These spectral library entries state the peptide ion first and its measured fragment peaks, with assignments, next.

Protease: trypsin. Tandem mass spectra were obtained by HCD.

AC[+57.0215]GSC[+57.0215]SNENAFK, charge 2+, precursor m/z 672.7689
(198.087, 78)
(202.082, 32) [internal-SN]
(204.079, 56) [a_2]
(215.048, 89)
(218.059, 26) [internal-C[+57.0215]G]
(227.742, 1000)
(232.075, 215) [b_2]
(287.080, 36)
(289.095, 34) [b_3]
(294.180, 91) [y_2]
(324.129, 50)
(345.543, 24)
(353.847, 27)
(365.217, 60) [y_3]
(376.128, 41) [b_4]
(401.304, 28)
(461.769, 27)
(479.258, 60) [y_4]
(637.249, 66) [y_11(2+)]
(663.334, 29)
(663.761, 44) [prec-18(2+)]
(664.261, 50) [prec-17(2+)]
(809.370, 90) [y_7]
(908.409, 29)
(969.401, 115) [y_8]
(1056.441, 63) [y_9]
(1096.443, 35) [y_10-17]
(1113.461, 350) [y_10]
Est. probability: 0.99

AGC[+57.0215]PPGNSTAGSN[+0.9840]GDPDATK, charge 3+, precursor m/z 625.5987
(213.087, 70)
(221.084, 233)
(222.084, 48)
(225.042, 53)
(227.734, 1000)
(227.751, 796)
(239.095, 125)
(240.096, 95)
(241.092, 73)
(244.165, 55)
(248.161, 99) [y_2]
(261.101, 119) [a_3]
(269.123, 66) [internal-PGN]
(284.123, 53) [internal-PDA]
(288.084, 47) [internal-N[+0.9840]GD]
(289.096, 337) [b_3]
(295.103, 123)
(296.104, 127)
(319.197, 93) [y_3]
(366.177, 70) [internal-PPGN]
(370.123, 46)
(386.148, 58) [b_4]
(434.224, 46) [y_4]
(453.194, 54) [y_9(2+)]
(472.703, 44) [y_10-18(2+)]
(481.303, 49)
(505.240, 47)
(531.278, 344) [y_5]
(536.253, 71)
(554.256, 56) [internal-PPGNST]
(576.315, 58)
(580.783, 97)
(616.797, 56)
(619.601, 81) [prec-18(3+)]
(619.928, 58) [prec-17(3+)]
(646.300, 57) [y_6]
(703.323, 102) [y_7]
(741.294, 49) [b_8]
(744.332, 59)
(745.320, 89) [y_16(2+)]
(782.370, 59)
(784.844, 127) [y_17-18(2+)]
(793.853, 248) [y_17(2+)]
(818.353, 130) [y_8]
(847.422, 71)
(905.385, 57) [y_9]
(945.392, 45) [y_10-17]
(962.405, 130) [y_10]
(1034.443, 58)
Est. probability: 0.99

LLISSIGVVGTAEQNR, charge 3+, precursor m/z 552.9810
(157.097, 24)
(162.078, 22)
(169.049, 188)
(173.129, 25)
(175.119, 28) [y_1]
(178.900, 21)
(199.180, 120) [a_2]
(209.836, 26)
(227.175, 106) [b_2]
(227.738, 1000)
(227.754, 193)
(247.081, 36)
(252.133, 35)
(307.284, 26)
(379.182, 26) [y_7-18(2+)]
(437.725, 26) [y_8(2+)]
(442.349, 28)
(480.844, 28)
(546.261, 72) [y_4]
(549.887, 35)
(617.297, 49) [y_5]
(706.875, 41) [y_14-18(2+)]
(707.375, 47) [y_14-17(2+)]
(718.347, 44) [y_6]
(757.357, 55) [y_7-18]
(775.368, 173) [y_7]
(856.429, 38) [y_8-18]
(942.383, 24)
(1030.537, 28) [y_10]
(1161.480, 26)
(1198.255, 25)
Est. probability: 0.99

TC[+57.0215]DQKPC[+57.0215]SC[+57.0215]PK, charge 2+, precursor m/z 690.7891
(168.065, 89)
(195.550, 44)
(204.087, 499)
(227.737, 1000)
(227.752, 363)
(240.137, 48)
(244.166, 52) [y_2]
(262.087, 52) [b_2]
(366.140, 97) [y_6-17(2+)]
(377.115, 66) [b_3]
(396.675, 48)
(718.234, 53)
(748.313, 154) [y_6]
(784.630, 48)
(785.811, 51)
(870.396, 50)
(876.404, 60) [y_7]
(949.834, 45)
(950.010, 45)
(1609.213, 55)
(1741.275, 57)
(1844.758, 48)
Est. probability: 0.99